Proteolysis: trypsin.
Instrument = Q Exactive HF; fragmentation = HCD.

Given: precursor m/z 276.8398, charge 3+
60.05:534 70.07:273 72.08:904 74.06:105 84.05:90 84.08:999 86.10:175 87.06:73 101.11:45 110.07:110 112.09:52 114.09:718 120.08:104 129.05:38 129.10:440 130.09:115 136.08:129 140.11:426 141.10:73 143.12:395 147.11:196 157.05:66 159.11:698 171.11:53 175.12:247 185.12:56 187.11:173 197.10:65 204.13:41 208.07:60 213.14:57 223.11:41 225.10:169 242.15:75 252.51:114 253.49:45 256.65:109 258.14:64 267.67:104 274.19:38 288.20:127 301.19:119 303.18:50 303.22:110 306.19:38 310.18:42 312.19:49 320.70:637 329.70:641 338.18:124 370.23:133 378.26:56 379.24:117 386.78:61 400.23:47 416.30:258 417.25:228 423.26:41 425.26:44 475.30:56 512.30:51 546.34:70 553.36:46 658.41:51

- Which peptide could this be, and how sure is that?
  * AVGK[Propionyl]NKR (90%)

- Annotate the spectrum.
  175.12 [y1], 303.22 [y2], 417.25 [y3], 301.19 [y4^2+], 658.41 [y5], 329.70 [y5^2+], 379.24 [y6^2+], 171.11 [b2], 400.23 [y3-NH3], 143.12 [a2], 72.08 [imm. V], 84.08 [imm. K-NH3], 87.06 [imm. N], 101.11 [imm. K], 112.09 [imm. R-NH3]

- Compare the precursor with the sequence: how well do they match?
  The theoretical m/z is 276.8399, which gives an error of -0.2 ppm.

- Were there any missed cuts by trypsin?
  1 (after K6).

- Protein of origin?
  Small ribosomal subunit protein eS1 (RPS3A, P61247), residues 2 to 8.